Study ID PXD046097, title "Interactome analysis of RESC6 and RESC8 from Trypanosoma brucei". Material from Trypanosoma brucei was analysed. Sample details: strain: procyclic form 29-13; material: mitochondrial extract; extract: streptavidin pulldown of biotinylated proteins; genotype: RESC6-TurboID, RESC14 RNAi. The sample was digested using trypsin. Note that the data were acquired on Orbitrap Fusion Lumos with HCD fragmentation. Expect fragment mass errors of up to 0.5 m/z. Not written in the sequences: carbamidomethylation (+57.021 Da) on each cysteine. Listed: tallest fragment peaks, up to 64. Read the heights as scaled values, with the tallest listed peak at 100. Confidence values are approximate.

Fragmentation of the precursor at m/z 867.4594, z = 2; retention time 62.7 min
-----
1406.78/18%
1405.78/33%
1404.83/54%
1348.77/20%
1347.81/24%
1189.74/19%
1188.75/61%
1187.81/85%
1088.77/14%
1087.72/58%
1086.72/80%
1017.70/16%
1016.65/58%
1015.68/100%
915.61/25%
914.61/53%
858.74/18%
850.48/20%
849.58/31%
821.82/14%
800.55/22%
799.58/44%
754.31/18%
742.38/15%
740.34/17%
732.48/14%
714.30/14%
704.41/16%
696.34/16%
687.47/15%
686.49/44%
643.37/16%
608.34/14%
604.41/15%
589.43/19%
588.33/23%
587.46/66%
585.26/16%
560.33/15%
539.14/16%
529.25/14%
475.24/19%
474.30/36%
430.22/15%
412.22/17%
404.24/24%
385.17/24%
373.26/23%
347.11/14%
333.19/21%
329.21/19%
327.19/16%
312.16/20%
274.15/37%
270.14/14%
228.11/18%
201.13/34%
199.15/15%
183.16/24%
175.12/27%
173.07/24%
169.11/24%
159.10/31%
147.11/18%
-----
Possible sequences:
1) LSEGCTATDLVLTVVR (high)
Elemental formula: C73H128N20O26S
Share of listed intensity explained: 64%
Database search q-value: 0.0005
Taxon: Trypanosoma brucei
Residues the ladder does not order: L1-S2
Peaks accounted for:
  173.07 a2
  175.12 y1
  183.16 b2-H2O
  201.13 b2
  274.15 y2
  312.16 b3-H2O
  373.26 y3
  474.30 y4
  529.25 b5-H2O
  587.46 y5
  588.33 y5 iso1
  686.49 y6
  687.47 y6 iso1
  799.58 y7
  800.55 y7 iso1
  858.74 precursor-H2O²⁺
  914.61 y8
  915.61 y8 iso1
  1015.68 y9
  1016.65 y9 iso1
  1086.72 y10
  1087.72 y10 iso1
  1187.81 y11
  1188.75 y11 iso1
  1347.81 y12
  1348.77 y12 iso1
  1404.83 y13
  1405.78 y13 iso1